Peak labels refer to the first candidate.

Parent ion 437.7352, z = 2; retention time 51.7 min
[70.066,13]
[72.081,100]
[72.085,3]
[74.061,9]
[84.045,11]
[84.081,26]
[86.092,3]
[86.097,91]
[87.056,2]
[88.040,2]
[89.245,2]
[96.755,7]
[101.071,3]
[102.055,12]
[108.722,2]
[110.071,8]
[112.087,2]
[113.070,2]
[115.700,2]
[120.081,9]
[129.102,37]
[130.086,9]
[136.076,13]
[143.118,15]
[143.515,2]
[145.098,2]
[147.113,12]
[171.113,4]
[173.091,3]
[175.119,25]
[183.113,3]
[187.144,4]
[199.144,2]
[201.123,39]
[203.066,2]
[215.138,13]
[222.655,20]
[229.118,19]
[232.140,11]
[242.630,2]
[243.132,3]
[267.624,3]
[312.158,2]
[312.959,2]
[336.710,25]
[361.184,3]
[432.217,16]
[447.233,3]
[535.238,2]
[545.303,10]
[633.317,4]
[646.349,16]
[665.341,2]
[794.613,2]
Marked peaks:
- y(1) +R, 175.12
- y(2) +G, 232.14
- y(3) +E, 361.18
- y(4) +A, 432.22
- y(5) +I, 545.30
- y(6) +T, 646.35
- b(2) +VE, 229.12
- b(3)-H2O, 312.16
- a(2), 201.12
- internal TI-CO, 187.14
- internal TI, 215.14
- immonium V, 72.08
- immonium T, 74.06
- immonium E-H2O, 84.05
- immonium L/I, 86.10
- immonium E, 102.06
- immonium R-NH3, 112.09
Candidates: {"VETIAEGR": 0.50, "VETLAEGR": 0.50}
These differ only by I and L, which have the same mass.
Precursor neutral mass: 873.456 Da

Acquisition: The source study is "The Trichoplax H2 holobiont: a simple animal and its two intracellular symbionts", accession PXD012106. The sample under study is from Trichoplax sp. H2. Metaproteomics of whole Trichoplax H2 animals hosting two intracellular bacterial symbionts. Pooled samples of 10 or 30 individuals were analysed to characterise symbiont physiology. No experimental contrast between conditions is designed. Recorded for this sample: material: whole animals. enzyme=trypsin. Fragmentation was carried out by HCD, with Q Exactive as the instrument.